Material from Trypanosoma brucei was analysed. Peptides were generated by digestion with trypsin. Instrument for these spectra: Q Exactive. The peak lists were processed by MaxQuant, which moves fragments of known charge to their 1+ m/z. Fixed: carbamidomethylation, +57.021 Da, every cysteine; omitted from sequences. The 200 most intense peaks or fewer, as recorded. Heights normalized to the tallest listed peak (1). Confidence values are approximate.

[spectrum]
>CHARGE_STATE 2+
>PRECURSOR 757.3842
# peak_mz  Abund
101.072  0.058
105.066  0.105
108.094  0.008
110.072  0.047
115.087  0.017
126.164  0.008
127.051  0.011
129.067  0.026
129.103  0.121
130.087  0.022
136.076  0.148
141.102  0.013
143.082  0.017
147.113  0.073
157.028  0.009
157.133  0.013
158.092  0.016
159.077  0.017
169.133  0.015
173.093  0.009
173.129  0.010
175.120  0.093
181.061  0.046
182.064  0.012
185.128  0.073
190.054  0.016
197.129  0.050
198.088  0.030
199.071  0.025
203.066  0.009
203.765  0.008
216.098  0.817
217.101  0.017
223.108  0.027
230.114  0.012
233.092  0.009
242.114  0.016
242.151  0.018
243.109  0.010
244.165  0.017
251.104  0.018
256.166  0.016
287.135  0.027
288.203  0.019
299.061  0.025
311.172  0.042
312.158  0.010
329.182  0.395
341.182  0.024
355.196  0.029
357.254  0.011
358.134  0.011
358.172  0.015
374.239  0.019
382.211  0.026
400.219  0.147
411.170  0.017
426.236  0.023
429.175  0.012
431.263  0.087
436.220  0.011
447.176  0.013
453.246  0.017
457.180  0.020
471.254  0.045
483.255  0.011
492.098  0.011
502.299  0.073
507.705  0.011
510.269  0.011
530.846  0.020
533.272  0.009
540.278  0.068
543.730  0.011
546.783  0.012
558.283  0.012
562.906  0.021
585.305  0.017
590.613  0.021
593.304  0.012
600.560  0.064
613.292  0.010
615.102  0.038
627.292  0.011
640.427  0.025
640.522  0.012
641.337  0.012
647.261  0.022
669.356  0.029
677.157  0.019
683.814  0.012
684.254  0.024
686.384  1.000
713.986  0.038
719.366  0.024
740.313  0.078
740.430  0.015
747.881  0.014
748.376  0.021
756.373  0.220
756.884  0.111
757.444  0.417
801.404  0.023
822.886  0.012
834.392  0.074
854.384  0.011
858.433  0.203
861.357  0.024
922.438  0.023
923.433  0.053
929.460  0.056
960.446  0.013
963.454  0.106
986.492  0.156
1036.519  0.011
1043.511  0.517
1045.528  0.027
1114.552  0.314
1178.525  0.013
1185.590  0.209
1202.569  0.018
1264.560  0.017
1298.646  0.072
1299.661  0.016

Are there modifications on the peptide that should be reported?
Modifications to report: none.

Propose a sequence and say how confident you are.
* SQLAAGGAGDPSAGNLK | high

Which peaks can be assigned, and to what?
101.07: immonium Q, 115.09: internal-AA-CO, 129.07: internal-AG, 129.10: y1-H2O+, 130.09: y1-NH3+, 143.08: internal-AA, 147.11: y1+, 157.13: internal-LA-CO, 159.08: internal-SA, 185.13: internal-LA, 198.09: b2-H2O+, 199.07: b2-NH3+, 216.10: b2+, 217.10: b2+ isotope, 242.15: internal-QL, 243.11: internal-AGN, 256.17: internal-LAA, 311.17: b3-H2O+, 312.16: b3-NH3+, 329.18: b3+, 374.24: y3+, 382.21: b4-H2O+, 400.22: b4+, 431.26: y4+, 453.25: b5-H2O+, 471.25: b5+, 502.30: y5+, 510.27: b6-H2O+, 540.28: internal-PSAGNL, 585.31: b7+, 593.30: y14++, 669.36: y7-NH3+, 686.38: y7+, 748.38: p-H2O++, 801.40: y8+, 858.43: y9+, 929.46: y10+, 986.49: y11+, 1043.51: y12+, 1114.55: y13+, 1185.59: y14+

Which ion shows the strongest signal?
You are looking at y7+ at m/z 686.384, which corresponds to the last 7 residues (PSAGNLK), charge 1+.

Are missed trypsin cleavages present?
No, none.